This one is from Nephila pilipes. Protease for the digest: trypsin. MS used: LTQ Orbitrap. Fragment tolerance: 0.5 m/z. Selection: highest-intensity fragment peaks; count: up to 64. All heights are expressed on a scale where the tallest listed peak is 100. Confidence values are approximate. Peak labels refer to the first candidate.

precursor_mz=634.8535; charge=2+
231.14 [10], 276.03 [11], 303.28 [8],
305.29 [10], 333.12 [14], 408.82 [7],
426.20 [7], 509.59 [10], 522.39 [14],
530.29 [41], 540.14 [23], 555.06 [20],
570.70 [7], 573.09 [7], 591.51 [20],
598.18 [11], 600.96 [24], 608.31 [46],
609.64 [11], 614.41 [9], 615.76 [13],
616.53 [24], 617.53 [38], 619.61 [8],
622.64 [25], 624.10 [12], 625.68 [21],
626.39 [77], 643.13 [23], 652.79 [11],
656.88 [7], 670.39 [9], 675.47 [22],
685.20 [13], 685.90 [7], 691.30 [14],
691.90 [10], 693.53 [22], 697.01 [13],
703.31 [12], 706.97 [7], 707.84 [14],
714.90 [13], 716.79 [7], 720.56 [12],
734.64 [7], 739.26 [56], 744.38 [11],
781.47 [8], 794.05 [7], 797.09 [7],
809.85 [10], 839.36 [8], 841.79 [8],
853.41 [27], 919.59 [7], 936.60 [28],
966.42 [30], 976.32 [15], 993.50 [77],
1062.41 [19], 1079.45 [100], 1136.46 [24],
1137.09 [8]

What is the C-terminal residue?
Asparagine, i.e. N.

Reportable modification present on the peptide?
No modification to report.

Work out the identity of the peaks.
1079.45 b11, 993.50 y10, 739.26 b8, 608.31 b7-H2O, 530.29 y5, 966.42 b10, 936.60 y9, 853.41 b9, 1136.46 b12, 643.13 y6, 625.68 parent-H2O 2+, 1062.41 b11-NH3, 333.12 b4, 276.03 b3, 839.36 y8, 303.28 y3, 919.59 y9-NH3

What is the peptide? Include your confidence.
GAFGPPVLNLLGN
Reliability: very strong, 99%